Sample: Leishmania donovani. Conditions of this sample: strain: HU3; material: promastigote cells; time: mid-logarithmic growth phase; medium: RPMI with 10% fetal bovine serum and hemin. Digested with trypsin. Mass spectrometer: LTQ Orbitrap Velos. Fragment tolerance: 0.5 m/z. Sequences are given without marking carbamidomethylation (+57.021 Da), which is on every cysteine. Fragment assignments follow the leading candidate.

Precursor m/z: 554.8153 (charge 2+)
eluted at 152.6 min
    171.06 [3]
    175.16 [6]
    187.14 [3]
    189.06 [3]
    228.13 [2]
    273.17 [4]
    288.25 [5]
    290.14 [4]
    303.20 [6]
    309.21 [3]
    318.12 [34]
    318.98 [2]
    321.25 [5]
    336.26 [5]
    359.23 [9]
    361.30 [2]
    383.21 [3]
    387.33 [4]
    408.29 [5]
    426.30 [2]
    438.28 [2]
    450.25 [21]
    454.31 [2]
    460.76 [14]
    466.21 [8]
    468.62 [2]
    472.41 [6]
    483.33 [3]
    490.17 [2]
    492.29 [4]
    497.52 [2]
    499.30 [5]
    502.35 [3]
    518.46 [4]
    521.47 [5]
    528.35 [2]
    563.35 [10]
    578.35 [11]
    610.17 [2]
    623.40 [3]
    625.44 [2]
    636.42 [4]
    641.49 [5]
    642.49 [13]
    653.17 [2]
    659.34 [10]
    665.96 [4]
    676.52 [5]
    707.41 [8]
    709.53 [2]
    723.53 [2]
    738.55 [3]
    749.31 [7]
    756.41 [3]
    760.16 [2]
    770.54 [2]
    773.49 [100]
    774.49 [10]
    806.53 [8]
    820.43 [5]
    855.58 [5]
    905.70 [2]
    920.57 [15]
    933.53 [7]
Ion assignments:
175.16 → y1+
303.20 → y2+
450.25 → y3+
563.35 → y4+
676.52 → y5+
773.49 → y6+
920.57 → y7+
460.76 → y7++
189.06 → b2+
336.26 → b3+
659.34 → b6+
806.53 → b7+
171.06 → b2-H2O+
318.12 → b3-H2O+
528.35 → b5-H2O+
641.49 → b6-H2O+
774.49 → y6+ 13C
Matches:
* STFPLLFQR (99%)
Mods: none; Molecular formula: C53H81N13O13; Error: +7.5 ppm; Explained intensity: 57%; Cleavages seen: 7 of 8; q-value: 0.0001; Taxon: Leishmania donovani